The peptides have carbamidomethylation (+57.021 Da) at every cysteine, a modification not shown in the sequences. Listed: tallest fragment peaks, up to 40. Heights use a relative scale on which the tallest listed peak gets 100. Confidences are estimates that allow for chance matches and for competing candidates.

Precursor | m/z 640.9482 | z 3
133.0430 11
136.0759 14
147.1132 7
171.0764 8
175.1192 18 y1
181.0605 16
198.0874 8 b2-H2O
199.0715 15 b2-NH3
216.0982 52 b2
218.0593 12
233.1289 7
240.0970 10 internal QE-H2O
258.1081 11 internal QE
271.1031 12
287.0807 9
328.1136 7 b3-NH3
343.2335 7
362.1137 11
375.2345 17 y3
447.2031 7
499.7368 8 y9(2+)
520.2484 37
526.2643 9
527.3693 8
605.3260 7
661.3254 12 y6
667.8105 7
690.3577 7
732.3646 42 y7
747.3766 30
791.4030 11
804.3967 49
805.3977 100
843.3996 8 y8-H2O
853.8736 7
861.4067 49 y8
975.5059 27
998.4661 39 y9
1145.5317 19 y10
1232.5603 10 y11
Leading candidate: SQEQDTSFHEANGDTVR
Assignment confidence: 99%
Next best: -
Calculated monoisotopic mass: 1919.8246 Da | Error: -0.9 ppm | Intensity explained: 43% | Source protein: Serine/threonine/tyrosine-interacting-like protein 2 (Styxl2, Q148W8) | Location: 966-982 | Precursor neutral mass: 1919.823 Da | Order not fixed by the main ion series: S1-Q2, E3-T6, N12-D14, T15-V16

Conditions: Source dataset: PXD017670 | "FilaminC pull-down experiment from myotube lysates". Species in the dataset: Homo sapiens and Mus musculus. Digestion protease: trypsin. Data were collected on Q Exactive. Multiply charged fragments may be listed at their singly charged m/z, since the data were charge-deconvoluted.